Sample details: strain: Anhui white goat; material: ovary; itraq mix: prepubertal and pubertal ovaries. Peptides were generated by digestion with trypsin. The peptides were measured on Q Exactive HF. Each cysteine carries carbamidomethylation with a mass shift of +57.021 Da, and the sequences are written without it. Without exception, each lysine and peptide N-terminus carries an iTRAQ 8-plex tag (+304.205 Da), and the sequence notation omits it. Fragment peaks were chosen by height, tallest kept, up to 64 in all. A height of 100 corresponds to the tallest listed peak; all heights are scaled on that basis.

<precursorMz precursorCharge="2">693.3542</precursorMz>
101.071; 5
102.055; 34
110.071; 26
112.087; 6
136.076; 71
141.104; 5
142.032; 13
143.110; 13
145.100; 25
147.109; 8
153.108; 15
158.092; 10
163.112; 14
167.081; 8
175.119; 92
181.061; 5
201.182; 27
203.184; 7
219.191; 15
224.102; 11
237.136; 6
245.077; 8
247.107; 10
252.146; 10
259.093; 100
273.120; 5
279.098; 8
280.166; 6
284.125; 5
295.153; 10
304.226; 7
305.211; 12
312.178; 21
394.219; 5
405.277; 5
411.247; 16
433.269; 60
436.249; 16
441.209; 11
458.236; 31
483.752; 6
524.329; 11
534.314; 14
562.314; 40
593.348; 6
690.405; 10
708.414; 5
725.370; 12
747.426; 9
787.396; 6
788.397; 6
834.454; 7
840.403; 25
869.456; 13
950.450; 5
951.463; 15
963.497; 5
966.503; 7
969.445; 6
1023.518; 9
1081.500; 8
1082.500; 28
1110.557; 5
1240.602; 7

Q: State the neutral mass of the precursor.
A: The calculation (m/z − 1.00728) × 2 returns 1384.694 Da.

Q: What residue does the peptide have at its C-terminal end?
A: Arginine, R.

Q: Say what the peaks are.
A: y1 +R (175.119); y4 +PAD (458.236); y7 +SIE (787.396); y8 +Y (950.450); b1 +M (436.249); y1-17 (158.092); y2-17 (273.120); y4-17 (441.209); int PAD (284.125); immonium E (102.055); immonium R-17 (112.087); immonium Y (136.076); whole tag (305.211); y7 iso1 (788.397)

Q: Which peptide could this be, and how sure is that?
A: {"MYSIEPADR": 0.98}

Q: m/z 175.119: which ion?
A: m/z 175.119 is y1: the last residue (R), charge 1+.

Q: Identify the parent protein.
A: Centromere protein C (CENPC, A0A8C2PMG3), residues 1 to 9 (shared; other genes: 1).

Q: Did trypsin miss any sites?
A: No.